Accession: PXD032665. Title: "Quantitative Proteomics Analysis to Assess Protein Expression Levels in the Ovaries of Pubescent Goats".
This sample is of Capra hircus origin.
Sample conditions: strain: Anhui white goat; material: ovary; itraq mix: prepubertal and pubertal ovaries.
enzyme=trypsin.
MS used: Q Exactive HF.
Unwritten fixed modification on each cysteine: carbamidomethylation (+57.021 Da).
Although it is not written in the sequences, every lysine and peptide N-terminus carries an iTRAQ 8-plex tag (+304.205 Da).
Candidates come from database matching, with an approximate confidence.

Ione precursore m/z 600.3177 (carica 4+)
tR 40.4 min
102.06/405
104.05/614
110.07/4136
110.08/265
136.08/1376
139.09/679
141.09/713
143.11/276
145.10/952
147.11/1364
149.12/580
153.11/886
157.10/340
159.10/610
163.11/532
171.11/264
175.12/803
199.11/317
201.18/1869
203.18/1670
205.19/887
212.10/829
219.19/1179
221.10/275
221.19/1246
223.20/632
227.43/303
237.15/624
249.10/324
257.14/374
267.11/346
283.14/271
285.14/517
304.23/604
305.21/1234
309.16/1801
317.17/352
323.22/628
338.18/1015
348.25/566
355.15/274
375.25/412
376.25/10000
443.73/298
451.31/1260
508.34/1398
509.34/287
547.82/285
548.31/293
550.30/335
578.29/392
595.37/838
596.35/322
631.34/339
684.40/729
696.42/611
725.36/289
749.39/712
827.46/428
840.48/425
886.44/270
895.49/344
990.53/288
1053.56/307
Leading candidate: APPNPTLEHFYMTSGK
Certainty: 99%
Modified residues: only the fixed ones
Molecular formula: C95[13C]14H168N26[15N]2O30S
Precursor mass error: -8.1 ppm
Matched intensity: 53%
Backbone bonds with an ion: 9 of 15
Precursor neutral mass: 2397.242 Da
What each peak is:
- y1, 451.31
- y2, 508.34
- y3, 595.37
- y4, 696.42
- y5, 827.46
- y6, 990.53
- b1, 376.25
- b4, 684.40
- b9^2, 631.34
- a1, 348.25
- int(PT-CO), 171.11
- int(PT), 199.11
- int(PN), 212.10
- int(EH-H2O), 249.10
- int(HF-CO), 257.14
- int(EH), 267.11
- int(HF), 285.14
- int(PPN), 309.16
- int(PTLEH), 578.29
- int(PTLEHF), 725.36
- imm. E, 102.06
- imm. M, 104.05
- imm. H, 110.07
- imm. Y, 136.08